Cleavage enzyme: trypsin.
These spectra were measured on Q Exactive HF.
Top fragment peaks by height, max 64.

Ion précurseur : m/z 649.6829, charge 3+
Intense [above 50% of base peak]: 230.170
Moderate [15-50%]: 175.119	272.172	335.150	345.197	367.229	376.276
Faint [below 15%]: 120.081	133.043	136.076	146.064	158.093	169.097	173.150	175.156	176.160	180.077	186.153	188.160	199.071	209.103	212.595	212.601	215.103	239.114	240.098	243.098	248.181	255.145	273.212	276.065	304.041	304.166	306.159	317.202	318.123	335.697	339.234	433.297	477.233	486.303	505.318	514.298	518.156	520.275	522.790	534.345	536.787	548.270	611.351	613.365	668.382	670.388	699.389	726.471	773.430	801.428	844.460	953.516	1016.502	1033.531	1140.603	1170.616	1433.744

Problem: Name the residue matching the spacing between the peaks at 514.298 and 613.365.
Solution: A difference of 99.067 is observed; it matches valine (V), residue mass 99.068.

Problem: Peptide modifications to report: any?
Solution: Yes, the peptide carries a TMT 6/10/11-plex tag on the N-terminus, a TMT 6/10/11-plex tag on K9 and carbamidomethylation on C11.

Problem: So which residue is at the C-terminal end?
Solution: Arginine, i.e. R.

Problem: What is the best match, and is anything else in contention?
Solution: (tmt)-HFVGMLPEK(tmt)DC(cam)R
Estimated confidence: very high, 99%

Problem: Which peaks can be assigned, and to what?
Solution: y1 (175.12), y2 (335.15), y6 (1033.53), y10 (1433.74), b1 (367.23), b2 (514.30), b3 (613.37), b4 (670.39), b4 2+ (335.70), b5 (801.43), b8 (1140.60), y1-NH3 (158.09), y2-NH3 (318.12), y6-NH3 (1016.50), a1 (339.23), a2 (486.30), a5 (773.43), internal FVG (304.17), internal PEK(tmt)D (699.39), imm. F (120.08), imm. C(cam) (133.04), cleaved tag (230.17)

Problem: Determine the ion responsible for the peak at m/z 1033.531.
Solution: You are looking at y6 at m/z 1033.531, which corresponds to the last 6 residues (PEKDCR), charge 1+.

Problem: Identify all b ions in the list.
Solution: b1, b2, b3, b4, b5 and b8.